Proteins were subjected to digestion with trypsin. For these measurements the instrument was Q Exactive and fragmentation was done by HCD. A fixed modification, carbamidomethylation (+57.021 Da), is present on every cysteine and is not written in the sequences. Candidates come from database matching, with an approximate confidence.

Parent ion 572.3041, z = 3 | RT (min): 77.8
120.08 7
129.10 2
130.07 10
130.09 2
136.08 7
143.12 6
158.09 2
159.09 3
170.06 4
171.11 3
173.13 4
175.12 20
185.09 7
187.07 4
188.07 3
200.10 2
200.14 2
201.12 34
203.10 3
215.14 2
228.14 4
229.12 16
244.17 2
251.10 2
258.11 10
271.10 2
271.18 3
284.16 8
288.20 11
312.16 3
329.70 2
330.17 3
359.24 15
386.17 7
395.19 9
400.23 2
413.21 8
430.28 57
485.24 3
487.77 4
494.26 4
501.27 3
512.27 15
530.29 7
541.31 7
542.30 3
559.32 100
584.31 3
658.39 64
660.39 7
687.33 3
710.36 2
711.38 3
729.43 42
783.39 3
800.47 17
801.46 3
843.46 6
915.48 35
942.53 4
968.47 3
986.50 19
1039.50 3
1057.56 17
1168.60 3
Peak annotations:
* 143.12 = int AV-CO
* 158.09 = y1-NH3
* 171.11 = int AV
* 175.12 = y1
* 185.09 = int TT-H2O
* 187.07 = int AD
* 200.10 = int QA
* 200.14 = int VQ-CO
* 201.12 = a2
* 203.10 = int TT
* 215.14 = int LT
* 228.14 = int VQ
* 229.12 = b2
* 258.11 = int AAD
* 271.18 = y2-NH3
* 288.20 = y2
* 312.16 = b3-H2O
* 329.70 = y6 2+
* 330.17 = b3
* 359.24 = y3
* 386.17 = int QAAD
* 413.21 = b4-H2O
* 430.28 = y4
* 512.27 = b5-H2O
* 530.29 = b5
* 541.31 = y5-H2O
* 559.32 = y5
* 584.31 = y12-H2O 2+
* 658.39 = y6
* 711.38 = b7-H2O
* 729.43 = y7
* 783.39 = b8-NH3
* 800.47 = y8
* 968.47 = b10-H2O
* 1039.50 = b11-H2O
* 1057.56 = y11
* 1168.60 = y12-NH3
Ranked matches:
* N(deam)LTTVQAADAAVEAAIR, 99%
Matched intensity: 76%; Neutral mass: 1713.890 Da; Order not shown by the fragments: N1-L2, T4-V5, A7-D9